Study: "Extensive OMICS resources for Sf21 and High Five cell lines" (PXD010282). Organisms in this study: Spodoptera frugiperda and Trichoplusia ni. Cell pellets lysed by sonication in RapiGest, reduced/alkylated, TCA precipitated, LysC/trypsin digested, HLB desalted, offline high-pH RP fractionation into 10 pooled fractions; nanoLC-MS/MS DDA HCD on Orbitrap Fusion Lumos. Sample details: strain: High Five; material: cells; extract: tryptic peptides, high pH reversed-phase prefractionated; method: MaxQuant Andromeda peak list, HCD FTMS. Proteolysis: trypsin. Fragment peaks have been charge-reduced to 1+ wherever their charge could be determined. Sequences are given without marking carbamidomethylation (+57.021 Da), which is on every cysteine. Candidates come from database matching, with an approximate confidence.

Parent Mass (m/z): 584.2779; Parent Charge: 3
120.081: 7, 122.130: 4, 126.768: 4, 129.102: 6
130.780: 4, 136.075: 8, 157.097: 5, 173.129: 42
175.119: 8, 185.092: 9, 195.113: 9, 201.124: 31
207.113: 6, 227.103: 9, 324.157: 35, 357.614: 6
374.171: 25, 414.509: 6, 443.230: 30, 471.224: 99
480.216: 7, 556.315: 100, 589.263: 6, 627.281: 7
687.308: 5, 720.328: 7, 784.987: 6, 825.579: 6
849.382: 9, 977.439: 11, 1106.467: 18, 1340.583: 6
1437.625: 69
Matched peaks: y(1) (175.119), y(6) (849.382), y(7) (977.439), y(8) (1106.467), y(9)^2+ (627.281), y(10) (1340.583), y(11) (1437.625), b(2) (201.124), y(7)-H2O^2+ (480.216), a(2) (173.129), int PSFEQ (589.263), imm F (120.081), imm Y (136.075)
Candidates, best first:
- SLIPSFEQYENMHR, probability 0.98
Modified residues: none; Calculated monoisotopic mass: 1749.8145 Da; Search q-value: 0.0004; Organism: Trichoplusia ni; Precursor neutral mass: 1749.812 Da; Residues the ladder does not order: S1-L2, Y9-H13